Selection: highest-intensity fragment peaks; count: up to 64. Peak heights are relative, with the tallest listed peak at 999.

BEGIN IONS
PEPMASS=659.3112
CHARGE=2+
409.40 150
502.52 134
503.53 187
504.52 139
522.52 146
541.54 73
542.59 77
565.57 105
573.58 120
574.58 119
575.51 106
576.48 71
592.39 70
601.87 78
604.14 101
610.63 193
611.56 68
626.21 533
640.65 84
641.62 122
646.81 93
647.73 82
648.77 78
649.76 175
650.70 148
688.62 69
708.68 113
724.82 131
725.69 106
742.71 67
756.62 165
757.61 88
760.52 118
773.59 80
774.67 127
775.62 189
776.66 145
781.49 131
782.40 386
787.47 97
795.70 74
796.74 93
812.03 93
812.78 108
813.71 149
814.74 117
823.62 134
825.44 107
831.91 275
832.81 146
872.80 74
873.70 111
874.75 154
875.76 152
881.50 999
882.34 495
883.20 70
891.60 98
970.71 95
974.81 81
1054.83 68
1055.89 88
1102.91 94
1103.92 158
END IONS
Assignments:
409.40: y3
522.52: y4
708.68: y6
823.62: y7
970.71: y8
542.59: y9-H2O++
592.39: b5-H2O
891.60: b8-H2O
Candidates:
1) ESMFDSVIYAR (confidence 90%)
Modified residues: none; Chemical formula: C58H88N14O19S; Calculated monoisotopic mass: 1316.6071 Da; Precursor error: +0.6 ppm; Backbone bonds with an ion: 5 of 10; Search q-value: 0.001; Stretches of unproven order: E1-M3, S6-V7, Y9-R11

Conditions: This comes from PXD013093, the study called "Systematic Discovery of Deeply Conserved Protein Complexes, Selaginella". The material is from Selaginella moellendorffii. The proteins underwent trypsin digestion. Instrument for these spectra: Orbitrap Fusion Lumos. Fragment masses are of low resolution, good to about 0.5 m/z.